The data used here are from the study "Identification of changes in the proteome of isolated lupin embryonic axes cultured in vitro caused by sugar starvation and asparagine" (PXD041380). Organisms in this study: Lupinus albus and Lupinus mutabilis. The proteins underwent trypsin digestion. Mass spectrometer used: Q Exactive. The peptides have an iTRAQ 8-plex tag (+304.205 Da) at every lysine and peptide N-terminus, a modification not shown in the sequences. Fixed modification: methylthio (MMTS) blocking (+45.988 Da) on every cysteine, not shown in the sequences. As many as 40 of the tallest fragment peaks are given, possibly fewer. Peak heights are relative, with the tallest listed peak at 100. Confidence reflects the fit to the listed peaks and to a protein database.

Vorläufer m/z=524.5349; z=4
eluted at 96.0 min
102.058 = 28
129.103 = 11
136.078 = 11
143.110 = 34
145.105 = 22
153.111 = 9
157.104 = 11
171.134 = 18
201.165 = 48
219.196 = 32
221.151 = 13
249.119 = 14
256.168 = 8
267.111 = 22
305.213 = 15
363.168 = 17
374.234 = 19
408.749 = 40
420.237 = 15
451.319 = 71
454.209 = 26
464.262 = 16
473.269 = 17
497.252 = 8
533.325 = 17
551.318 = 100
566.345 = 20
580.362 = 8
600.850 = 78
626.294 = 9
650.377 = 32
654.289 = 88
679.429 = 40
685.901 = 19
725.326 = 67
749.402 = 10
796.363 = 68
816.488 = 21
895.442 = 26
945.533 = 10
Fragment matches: 551.318 is y7^2+ | 654.289 is b3 | 600.850 is y8^2+ | 451.319 is y1 | 796.363 is b5 | 725.326 is b4 | 679.429 is y3 | 408.749 is y4^2+ | 650.377 is y9^2+ | 454.209 is b1 | 816.488 is y4 | 685.901 is y10^2+ | 473.269 is y5^2+ | 464.262 is y5-18^2+ | 305.213 is tag ion | 945.533 is y5 | 626.294 is a3 | 497.252 is a2 | 256.168 is int VVG
Proposed peptide: CAEAAVVGVEHEVK
Confidence: 99%
Other possibilities: none in contention
Mods: only the fixed ones
Molecular formula: C76[13C]14H151N23[15N]2O27S2
Monoisotopic mass: 2094.1063 Da
Mass error: +2.0 ppm
Backbone bonds with an ion: 10 of 13
Order taken from the database: A2-E3, G8-V9, E12-V13